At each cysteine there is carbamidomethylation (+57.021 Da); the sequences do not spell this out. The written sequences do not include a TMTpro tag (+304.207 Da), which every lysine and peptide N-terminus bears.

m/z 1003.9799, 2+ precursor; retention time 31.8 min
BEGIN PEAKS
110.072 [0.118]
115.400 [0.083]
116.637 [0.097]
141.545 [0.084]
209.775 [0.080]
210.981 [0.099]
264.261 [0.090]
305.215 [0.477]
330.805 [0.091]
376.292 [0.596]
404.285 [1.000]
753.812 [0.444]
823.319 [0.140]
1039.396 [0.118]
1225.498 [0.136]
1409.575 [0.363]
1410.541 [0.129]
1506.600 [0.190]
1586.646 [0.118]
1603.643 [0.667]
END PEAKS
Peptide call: VPPPSWSEQCECAR (prob. 0.90)
Monoisotopic mass: 2005.9311 Da | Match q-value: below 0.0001 | Protein match: MKIAA1232 protein (Dlg3, Q80TH1) | Organism: Mus musculus | Observed mass: 2005.945 Da | Order not shown by the fragments: P4-W6, S7-E8, Q9-R14
Peak assignments: intact tag (305.215), a1 (376.292), b1 (404.285), y12^2 (753.812), y6 (823.319), y8 (1039.396), y11 (1409.575), y12 (1506.600), y13-NH3 (1586.646)

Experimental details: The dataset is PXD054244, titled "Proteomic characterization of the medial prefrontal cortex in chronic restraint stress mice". Taxonomy: Mus musculus. The sample: material: medial prefrontal cortex. The digesting enzyme was trypsin. Source instrument: Orbitrap Fusion Lumos.